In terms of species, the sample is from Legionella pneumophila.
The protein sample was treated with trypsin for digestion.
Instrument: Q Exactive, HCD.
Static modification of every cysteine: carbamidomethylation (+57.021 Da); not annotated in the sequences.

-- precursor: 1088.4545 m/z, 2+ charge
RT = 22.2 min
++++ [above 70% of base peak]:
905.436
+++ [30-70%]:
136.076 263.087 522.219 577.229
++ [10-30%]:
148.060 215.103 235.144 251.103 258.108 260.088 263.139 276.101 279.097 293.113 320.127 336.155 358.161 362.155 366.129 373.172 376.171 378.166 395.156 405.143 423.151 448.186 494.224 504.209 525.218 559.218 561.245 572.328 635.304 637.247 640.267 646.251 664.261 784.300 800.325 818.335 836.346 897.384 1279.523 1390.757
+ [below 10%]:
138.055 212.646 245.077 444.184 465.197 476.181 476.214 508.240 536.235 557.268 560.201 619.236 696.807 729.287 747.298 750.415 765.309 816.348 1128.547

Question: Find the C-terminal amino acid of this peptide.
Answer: Glutamate, written E.

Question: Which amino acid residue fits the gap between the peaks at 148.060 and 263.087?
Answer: That is a gap of 115.027, so it matches aspartate (D) (residue mass 115.027).

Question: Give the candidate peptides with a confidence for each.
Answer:
  TAM(ox)QESTASNNQLGSDYVDE | near certain, 99%

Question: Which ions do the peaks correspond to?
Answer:
m/z 136.076: imm. Y
m/z 148.060: y1
m/z 245.077: y2-H2O
m/z 260.088: internal GSD
m/z 263.087: y2
m/z 320.127: b3
m/z 362.155: y3
m/z 366.129: internal SDY
m/z 373.172: internal LGSD
m/z 378.166: internal DYV
m/z 405.143: internal M(ox)QE
m/z 423.151: internal GSDY
m/z 444.184: internal SNNQ
m/z 448.186: b4
m/z 465.197: internal SDYV
m/z 476.181: internal AM(ox)QE
m/z 525.218: y4
m/z 559.218: b5-H2O
m/z 560.201: b5-NH3
m/z 577.229: b5
m/z 646.251: b6-H2O
m/z 664.261: b6
m/z 747.298: b7-H2O
m/z 765.309: b7
m/z 784.300: y7
m/z 818.335: b8-H2O
m/z 836.346: b8
m/z 897.384: y8
m/z 1279.523: b12

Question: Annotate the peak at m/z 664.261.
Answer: Ion b6 is the peak at m/z 664.261: the first 6 residues (TAMQES), charge 1+.